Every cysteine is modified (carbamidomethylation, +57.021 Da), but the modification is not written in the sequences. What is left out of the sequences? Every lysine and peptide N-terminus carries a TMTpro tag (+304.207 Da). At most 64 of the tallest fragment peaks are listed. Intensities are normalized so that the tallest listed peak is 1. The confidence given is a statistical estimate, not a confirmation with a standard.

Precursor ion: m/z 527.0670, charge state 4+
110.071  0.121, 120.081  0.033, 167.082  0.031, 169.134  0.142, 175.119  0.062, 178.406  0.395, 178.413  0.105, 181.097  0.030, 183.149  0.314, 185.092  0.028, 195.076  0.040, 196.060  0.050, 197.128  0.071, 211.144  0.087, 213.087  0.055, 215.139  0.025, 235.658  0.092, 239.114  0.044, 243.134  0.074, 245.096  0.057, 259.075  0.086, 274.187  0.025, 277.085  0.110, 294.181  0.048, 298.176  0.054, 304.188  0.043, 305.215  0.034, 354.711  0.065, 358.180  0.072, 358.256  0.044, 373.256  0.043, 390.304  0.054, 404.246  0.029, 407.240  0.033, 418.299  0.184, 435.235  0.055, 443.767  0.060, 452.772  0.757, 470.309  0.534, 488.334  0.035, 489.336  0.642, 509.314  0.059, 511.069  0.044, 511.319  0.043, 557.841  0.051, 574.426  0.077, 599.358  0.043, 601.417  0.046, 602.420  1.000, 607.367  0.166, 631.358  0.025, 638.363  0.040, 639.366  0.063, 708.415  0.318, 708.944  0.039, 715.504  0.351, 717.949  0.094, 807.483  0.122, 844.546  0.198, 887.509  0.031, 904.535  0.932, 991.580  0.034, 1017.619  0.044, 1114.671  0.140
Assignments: imm. H 110.071; internal PV-CO 169.134; y1+ 175.119; internal PL-CO 183.149; internal PV 197.128; internal PL 211.144; internal LE-CO 215.139; y4++ 235.658; internal TH 239.114; internal LE 243.134; internal M(+15.99)P 245.096; internal EM(+15.99)-H2O 259.075; y2+ 274.187; internal EM(+15.99) 277.085; internal PVT 298.176; y5++ 304.188; tag ion 305.215; y6++ 354.711; internal M(+15.99)PL 358.180; y3+ 373.256; a1+ 390.304; y7++ 404.246; b1+ 418.299; internal PVTH 435.235; y8-H2O++ 443.767; y8++ 452.772; y4+ 470.309; b2+ 489.336; y9++ 509.314; p-CH4SO++++ 511.069; p-CH4SO++++ iso1 511.319; y10++ 557.841; a3+ 574.426; y11-CH4SO++ 599.358; b3+ 602.420; y5+ 607.367; y11++ 631.358; y6+ 708.415; b4+ 715.504; y7+ 807.483; b5+ 844.546; y8-NH3+ 887.509; y8+ 904.535; b6+ 991.580; y9+ 1017.619; y10+ 1114.671
Matches:
1. IALLEM(+15.99)PLPVTHPVVR	99%
PTMs: oxidation on M6; Calculated mass: 2104.2403 Da; Explained intensity: 86%; Cleavages seen: 15 of 15; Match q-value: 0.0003; Species: Bos taurus; Specificity: one end was not made by the enzyme; Order not fixed by the main ion series: none

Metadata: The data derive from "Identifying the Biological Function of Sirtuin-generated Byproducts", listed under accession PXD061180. The sample under study is from Homo sapiens. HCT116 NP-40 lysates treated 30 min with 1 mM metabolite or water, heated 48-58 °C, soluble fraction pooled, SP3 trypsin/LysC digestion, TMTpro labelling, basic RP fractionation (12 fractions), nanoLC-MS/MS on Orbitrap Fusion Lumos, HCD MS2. Sample details: strain: HCT116; material: cell lysate; extract: soluble fraction after 48-58 °C heat gradient; multiplexed treatments: water control, O-acetyl-ADP-ribose, ADP-ribose, nicotinamide, NAD, AMP (1 mM each). Peptides were produced with trypsin as the protease. Instrument and fragmentation method: Orbitrap Fusion Lumos, HCD.